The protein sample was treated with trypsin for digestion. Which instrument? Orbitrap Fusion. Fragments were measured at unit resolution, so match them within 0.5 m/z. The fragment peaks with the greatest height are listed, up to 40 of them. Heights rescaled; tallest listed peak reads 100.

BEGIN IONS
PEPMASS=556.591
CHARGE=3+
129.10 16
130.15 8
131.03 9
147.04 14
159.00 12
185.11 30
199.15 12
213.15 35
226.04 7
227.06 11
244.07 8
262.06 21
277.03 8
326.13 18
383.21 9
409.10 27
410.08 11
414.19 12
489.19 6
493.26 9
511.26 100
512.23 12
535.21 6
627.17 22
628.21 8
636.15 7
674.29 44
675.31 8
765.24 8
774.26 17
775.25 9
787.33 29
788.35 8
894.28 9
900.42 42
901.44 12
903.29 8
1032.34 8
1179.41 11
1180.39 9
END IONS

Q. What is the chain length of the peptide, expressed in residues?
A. 14 residues long.

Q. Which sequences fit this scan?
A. TGSDKFEEFAFFDK
How sure: almost certain
Other contenders: -

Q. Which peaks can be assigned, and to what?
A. 129.10 y1-H2O; 131.03 a2; 147.04 y1; 159.00 b2; 244.07 y2-H2O; 262.06 y2; 383.21 b7²⁺; 409.10 y3; 489.19 b5; 627.17 y5; 628.21 y5 13C; 636.15 b6; 765.24 b7; 774.26 y6; 775.25 y6 13C; 894.28 b8; 903.29 y7; 1032.34 y8; 1179.41 y9; 1180.39 y9 13C